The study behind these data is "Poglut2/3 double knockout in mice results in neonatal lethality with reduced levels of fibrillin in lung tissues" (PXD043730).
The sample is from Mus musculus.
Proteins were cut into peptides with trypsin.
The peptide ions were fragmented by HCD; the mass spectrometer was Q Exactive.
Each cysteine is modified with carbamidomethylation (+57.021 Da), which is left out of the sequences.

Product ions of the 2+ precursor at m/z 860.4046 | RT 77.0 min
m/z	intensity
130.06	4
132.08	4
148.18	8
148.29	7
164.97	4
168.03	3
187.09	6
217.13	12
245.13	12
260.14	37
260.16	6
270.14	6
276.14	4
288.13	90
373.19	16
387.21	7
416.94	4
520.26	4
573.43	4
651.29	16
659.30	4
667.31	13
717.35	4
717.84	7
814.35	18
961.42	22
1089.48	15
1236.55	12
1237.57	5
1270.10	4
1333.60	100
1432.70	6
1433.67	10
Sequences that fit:
* TWVPFQFYSTQCR: near certain
PTMs: only the fixed ones
Monoisotopic mass: 1718.7875 Da
Share of listed intensity explained: 80%
Backbone bonds with an ion: 7 of 12
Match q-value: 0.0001
Species: Mus musculus
Annotation:
y10+	1333.60
b2+	288.13
a2+	260.14
y7+	961.42
y6+	814.35
y5+	651.29
int PFQ	373.19
y8+	1089.48
y10++	667.31
y9+	1236.55
int PF-CO	217.13
int PF	245.13
b3+	387.21
int PFQF	520.26
int FQ	276.14